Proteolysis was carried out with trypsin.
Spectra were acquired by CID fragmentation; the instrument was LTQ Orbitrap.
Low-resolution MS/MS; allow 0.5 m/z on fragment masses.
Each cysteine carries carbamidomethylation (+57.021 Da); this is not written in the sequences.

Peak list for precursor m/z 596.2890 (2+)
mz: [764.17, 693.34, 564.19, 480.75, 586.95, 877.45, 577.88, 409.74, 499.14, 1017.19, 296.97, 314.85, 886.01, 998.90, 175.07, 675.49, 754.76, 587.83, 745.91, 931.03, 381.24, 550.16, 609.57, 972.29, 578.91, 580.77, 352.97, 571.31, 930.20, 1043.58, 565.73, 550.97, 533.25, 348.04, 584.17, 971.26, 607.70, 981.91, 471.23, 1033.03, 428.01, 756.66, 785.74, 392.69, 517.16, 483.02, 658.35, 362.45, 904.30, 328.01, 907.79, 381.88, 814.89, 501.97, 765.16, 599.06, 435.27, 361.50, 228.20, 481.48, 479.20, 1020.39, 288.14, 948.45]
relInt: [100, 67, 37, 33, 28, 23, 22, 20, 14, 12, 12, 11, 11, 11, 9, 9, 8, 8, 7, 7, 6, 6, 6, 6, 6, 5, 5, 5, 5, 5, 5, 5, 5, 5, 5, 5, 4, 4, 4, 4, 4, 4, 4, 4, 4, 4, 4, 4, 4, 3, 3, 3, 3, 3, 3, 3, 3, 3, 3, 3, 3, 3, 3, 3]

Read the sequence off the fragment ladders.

The precursor m/z of 596.2890 at charge 2+ translates to a neutral mass of 1190.563 Da.

y-ion ladder, read starting at the C-terminus, from H2O plus a proton (19.018):
y1 175.07: +156.05 = R
y2 288.14: +113.07 = L/I
y4 564.19: +276.05 = a gap that could be E + F, or E + M(+15.99), or L/I + Y
y5 693.34: +129.15 = E
y6 764.17: +70.83 = A
y7 877.45: +113.28 = L/I
y8 948.45: +71.00 = A
MH+ exceeds the last y ion by 243.12, corresponding to a gap that could be D + K/Q, or E + N, or G + W, or R + S

b ladder, read from the N-terminal end, beginning with a proton (1.007):
b? 314.85: +313.84 = a gap that could be K/Q + W
b? 428.01: +113.16 = L/I
b? 499.14: +71.13 = A
b? 904.30: +405.16 = a gap (residues unknown)
b? 1017.19: +112.89 = L/I
Spacing between the final b ion and MH+ minus water: 156.37 = R

From these steps alone: {243.12}ALAE{276.05}LR. Mass does not tell L from I, so L stands for either.

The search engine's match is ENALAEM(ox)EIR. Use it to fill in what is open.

EN weighs 243.086, for the gap of 243.12.
M(ox)E weighs 276.078, for the gap of 276.05.
Peptide mass: 1190.560 Da (calculated).

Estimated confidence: very high, 99%
Explained peaks:
* 175.07 = y1
* 288.14 = y2
* 296.97 = b3-H2O
* 314.85 = b3
* 428.01 = b4
* 499.14 = b5
* 564.19 = y4
* 586.95 = precursor-H2O++
* 693.34 = y5
* 764.17 = y6
* 765.16 = y6 13C
* 877.45 = y7
* 904.30 = b8
* 948.45 = y8
* 1017.19 = b9